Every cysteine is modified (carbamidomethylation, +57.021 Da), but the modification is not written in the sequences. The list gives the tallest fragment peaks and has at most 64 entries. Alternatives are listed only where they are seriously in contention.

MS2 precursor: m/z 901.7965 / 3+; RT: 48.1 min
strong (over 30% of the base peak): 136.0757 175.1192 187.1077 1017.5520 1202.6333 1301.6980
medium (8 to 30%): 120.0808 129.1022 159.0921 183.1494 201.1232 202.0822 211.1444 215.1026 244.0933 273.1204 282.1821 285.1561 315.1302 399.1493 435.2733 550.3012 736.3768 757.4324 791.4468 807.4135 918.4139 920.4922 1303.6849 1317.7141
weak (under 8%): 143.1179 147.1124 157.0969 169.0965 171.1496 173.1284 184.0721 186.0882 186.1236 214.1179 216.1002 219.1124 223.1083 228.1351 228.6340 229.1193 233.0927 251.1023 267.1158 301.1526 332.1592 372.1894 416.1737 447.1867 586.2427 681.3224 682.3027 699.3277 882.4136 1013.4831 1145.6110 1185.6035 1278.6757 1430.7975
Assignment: QDATSTINSIASNVVGQPLAWDFIR (99%)
Mods: none; Calculated monoisotopic mass: 2702.3664 Da; Error: +0.5 ppm; Intensity explained: 68%; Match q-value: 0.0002; From protein: Aminopeptidase Ey (ANPEP, O57579); Observed mass: 2702.368 Da; Stretches of unproven order: Q1-D2, S5-S9, I10-V14, F23-I24
Peak annotations: [(1017.5520, "y8"), (1202.6333, "y10"), (1301.6980, "y11"), (175.1192, "y1"), (807.4135, "y6"), (120.0808, "imm F"), (435.2733, "y3"), (183.1494, "int PL-CO"), (736.3768, "y5"), (202.0822, "int NS"), (244.0933, "b2"), (211.1444, "int PL"), (129.1022, "int VG-CO"), (550.3012, "y4"), (399.1493, "b4-NH3"), (315.1302, "b3"), (201.1232, "int SI"), (285.1561, "int VGQ"), (920.4922, "y7"), (918.4139, "b9"), (282.1821, "int PLA"), (159.0921, "imm W"), (273.1204, "int ASN"), (186.0882, "int GQ"), (372.1894, "int ASNV"), (301.1526, "int SNV"), (1145.6110, "y9"), (186.1236, "int NV-CO"), (699.3277, "b7-H2O"), (416.1737, "b4"), (157.0969, "int VG"), (214.1179, "int NV"), (1013.4831, "b10-H2O"), (1185.6035, "y10-NH3"), (586.2427, "b6-H2O"), (173.1284, "int SI-CO"), (228.1351, "int IN"), (216.1002, "a2"), (184.0721, "int NS-H2O")]

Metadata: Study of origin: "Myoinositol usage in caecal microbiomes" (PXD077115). The sample was taken from Gallus gallus. Experimental condition: material: enrichment culture cell pellet from caecal digesta; treatment: 13C-labelled myo-inositol, 1 mM; dose: 1 mM; time: 8 hour incubation; medium: anaerobic minimal medium, 39 °C. The peptides come from proteins digested with trypsin. Precursors were fragmented using HCD; instrument: Q Exactive HF.